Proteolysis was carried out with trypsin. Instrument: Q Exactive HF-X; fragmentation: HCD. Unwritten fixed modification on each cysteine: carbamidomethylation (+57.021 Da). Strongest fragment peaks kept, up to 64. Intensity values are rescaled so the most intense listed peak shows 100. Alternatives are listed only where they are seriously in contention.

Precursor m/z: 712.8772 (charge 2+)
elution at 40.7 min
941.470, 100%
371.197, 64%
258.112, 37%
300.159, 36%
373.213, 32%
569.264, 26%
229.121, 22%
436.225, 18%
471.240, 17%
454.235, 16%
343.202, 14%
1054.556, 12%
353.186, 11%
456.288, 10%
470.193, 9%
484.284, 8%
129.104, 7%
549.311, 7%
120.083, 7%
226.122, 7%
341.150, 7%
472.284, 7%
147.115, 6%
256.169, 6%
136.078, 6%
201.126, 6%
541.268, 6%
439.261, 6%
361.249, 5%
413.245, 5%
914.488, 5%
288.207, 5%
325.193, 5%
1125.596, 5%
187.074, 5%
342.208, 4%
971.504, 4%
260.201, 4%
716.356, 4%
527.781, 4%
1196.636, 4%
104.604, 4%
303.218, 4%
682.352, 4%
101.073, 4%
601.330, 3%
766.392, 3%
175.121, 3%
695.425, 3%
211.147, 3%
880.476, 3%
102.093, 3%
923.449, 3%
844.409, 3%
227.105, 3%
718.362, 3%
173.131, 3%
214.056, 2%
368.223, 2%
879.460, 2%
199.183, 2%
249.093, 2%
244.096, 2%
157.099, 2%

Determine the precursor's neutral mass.
(m/z − 1.00728) × 2 = 1423.740 Da.

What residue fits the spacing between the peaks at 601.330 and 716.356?
A gap of 115.026 fits aspartate (D), residue mass 115.027.

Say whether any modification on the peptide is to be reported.
No, none.

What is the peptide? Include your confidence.
IDAALPQDEVPEK (99%)

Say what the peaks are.
101.07  Imm-Q
129.10  y1-H2O
147.12  y1
187.07  internal DA
201.13  a2
211.15  internal LP
226.12  internal PQ
227.11  internal PE
229.12  b2
244.10  internal QD
256.17  internal AAL
258.11  internal DAA
300.16  b3
341.15  internal PQD
343.20  a4
353.19  b4-H2O
371.20  b4
373.21  y3
454.24  internal LPQD
456.29  a5
470.19  internal PQDE
471.24  y8 2+
472.28  y4
484.28  b5
527.78  y9 2+
569.26  internal PQDEV
601.33  y5
716.36  y6
844.41  y7
941.47  y8
1054.56  y9
1125.60  y10
1196.64  y11